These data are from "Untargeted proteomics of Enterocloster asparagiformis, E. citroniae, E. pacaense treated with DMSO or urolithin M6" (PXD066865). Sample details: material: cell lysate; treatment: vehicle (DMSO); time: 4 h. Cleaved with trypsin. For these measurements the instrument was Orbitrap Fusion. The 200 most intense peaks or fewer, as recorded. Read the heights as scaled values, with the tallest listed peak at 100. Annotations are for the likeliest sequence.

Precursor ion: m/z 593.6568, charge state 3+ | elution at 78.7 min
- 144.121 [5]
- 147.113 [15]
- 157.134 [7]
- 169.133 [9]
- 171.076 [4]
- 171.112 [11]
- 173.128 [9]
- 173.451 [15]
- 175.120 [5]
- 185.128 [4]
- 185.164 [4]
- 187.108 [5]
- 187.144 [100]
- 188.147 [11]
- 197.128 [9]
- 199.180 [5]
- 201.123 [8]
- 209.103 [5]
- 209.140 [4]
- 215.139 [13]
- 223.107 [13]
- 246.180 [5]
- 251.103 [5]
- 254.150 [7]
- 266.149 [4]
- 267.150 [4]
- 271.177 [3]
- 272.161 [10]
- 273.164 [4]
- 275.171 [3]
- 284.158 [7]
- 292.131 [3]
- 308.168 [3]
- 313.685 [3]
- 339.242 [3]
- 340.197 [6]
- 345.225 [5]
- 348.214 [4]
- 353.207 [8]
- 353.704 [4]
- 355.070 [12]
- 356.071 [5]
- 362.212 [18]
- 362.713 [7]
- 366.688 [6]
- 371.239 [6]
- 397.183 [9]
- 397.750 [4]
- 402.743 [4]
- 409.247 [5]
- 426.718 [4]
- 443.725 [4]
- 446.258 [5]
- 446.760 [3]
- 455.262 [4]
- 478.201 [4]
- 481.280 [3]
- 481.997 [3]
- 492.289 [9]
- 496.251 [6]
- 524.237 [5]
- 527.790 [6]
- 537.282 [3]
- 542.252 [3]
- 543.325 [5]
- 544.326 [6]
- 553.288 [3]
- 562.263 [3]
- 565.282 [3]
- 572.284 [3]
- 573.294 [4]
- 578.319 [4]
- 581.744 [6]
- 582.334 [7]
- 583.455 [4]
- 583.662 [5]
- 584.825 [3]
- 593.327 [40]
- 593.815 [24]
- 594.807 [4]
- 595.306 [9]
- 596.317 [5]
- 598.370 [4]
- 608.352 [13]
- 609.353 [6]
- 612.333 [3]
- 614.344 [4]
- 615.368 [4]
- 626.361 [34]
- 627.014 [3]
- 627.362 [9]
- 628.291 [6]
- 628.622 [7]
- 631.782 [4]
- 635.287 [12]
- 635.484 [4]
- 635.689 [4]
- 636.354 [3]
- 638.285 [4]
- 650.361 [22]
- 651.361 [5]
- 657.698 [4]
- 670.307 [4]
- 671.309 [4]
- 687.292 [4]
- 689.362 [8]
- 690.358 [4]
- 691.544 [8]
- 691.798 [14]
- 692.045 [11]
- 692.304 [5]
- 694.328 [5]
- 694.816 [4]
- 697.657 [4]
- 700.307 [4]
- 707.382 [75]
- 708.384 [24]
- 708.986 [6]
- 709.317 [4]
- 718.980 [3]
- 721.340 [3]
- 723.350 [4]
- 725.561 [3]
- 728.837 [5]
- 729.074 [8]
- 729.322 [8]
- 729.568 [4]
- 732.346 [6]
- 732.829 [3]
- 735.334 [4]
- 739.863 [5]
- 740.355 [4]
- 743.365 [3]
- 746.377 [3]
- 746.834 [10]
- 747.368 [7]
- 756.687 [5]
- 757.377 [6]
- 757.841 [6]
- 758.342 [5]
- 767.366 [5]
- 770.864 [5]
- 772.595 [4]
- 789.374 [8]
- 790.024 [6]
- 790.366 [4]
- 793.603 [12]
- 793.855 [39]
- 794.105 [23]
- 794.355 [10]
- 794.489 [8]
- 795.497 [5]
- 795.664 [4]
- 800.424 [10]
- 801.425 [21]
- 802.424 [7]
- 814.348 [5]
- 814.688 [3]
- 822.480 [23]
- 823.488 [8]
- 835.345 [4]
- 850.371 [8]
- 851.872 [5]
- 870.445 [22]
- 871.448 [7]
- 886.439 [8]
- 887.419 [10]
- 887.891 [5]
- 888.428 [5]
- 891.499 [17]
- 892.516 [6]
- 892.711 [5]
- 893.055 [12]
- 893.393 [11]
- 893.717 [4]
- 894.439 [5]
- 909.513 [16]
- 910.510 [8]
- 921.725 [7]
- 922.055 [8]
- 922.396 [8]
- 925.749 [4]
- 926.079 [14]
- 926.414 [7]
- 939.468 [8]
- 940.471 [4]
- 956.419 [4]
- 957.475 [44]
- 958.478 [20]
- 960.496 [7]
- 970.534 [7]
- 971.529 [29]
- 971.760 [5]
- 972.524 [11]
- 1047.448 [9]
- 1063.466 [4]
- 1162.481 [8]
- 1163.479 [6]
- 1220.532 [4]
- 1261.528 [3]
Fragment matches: 171.112 -> int. VA; 175.120 -> y1; 187.108 -> int. VS; 187.144 -> a2; 188.147 -> a2 13C; 197.128 -> b2-H2O; 215.139 -> b2; 223.107 -> int. SY-CO; 251.103 -> int. SY; 266.149 -> int. PVS-H2O; 284.158 -> int. PVS; 313.685 -> b6++; 345.225 -> y3; 353.207 -> b7-H2O++; 362.212 -> b7++; 362.713 -> b7++ 13C; 371.239 -> b3; 402.743 -> b8-H2O++; 426.718 -> y8-H2O++; 446.258 -> b9-H2O++; 446.760 -> b9-H2O++ 13C; 455.262 -> b9++; 492.289 -> y4; 527.790 -> b10-H2O++; 598.370 -> a6; 608.352 -> b6-H2O; 609.353 -> b6-H2O 13C; 626.361 -> b6; 627.362 -> b6 13C; 650.361 -> y6; 651.361 -> y6 13C; 707.382 -> y7; 708.384 -> y7 13C; 794.489 -> a8; 795.497 -> a8 13C; 822.480 -> b8; 823.488 -> b8 13C; 870.445 -> y8; 871.448 -> y8 13C; 891.499 -> b9-H2O; 909.513 -> b9; 910.510 -> b9 13C; 939.468 -> y9-H2O; 940.471 -> y9-H2O 13C; 957.475 -> y9; 958.478 -> y9 13C
Top candidate: TIRPGTPVSYGGTFVAR
Confidence in the match: almost certain
Alternative assignments: none close
Modifications: none; Formula: C80H127N23O23; Mass error: +0.6 ppm; Explained intensity: 39%; Bond coverage: 11 of 16; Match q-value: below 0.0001; Residues whose order the peaks leave open: T1-I2, P4-T6, G12-T13, V15-A16